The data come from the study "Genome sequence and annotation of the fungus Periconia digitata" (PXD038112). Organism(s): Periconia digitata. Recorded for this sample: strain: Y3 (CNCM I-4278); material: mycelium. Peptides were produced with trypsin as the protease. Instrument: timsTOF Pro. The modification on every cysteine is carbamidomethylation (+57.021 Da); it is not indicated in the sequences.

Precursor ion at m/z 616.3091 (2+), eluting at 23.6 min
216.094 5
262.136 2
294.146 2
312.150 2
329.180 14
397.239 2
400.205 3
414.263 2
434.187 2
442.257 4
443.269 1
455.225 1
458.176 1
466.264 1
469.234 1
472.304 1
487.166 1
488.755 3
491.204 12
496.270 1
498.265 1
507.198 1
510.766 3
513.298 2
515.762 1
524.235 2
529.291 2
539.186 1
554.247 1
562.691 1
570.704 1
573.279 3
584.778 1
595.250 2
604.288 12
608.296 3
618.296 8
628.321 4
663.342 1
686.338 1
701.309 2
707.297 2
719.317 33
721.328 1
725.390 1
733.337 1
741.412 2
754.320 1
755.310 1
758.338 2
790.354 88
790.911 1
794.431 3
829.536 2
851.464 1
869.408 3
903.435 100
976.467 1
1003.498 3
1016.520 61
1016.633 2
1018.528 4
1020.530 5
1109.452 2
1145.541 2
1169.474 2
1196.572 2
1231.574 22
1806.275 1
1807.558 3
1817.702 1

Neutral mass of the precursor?
1230.604 Da. Working: subtract the proton mass 1.00728 from the m/z, then multiply by 2.

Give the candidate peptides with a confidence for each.
#1 SQIIADLGGDDK, 0.99

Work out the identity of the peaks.
b2 at 216.094 | y2 at 262.136 | b3-NH3 at 312.150 | b3 at 329.180 | y4 at 434.187 | b4 at 442.257 | y5 at 491.204 | b5-NH3 at 496.270 | b5 at 513.298 | y6 at 604.288 | b6 at 628.321 | y7-H2O at 701.309 | y7 at 719.317 | b7 at 741.412 | y8 at 790.354 | y9 at 903.435 | y10 at 1016.520

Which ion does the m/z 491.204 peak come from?
The annotation at m/z 491.204 is y5, which stands for the last 5 residues (GGDDK), charge 1+.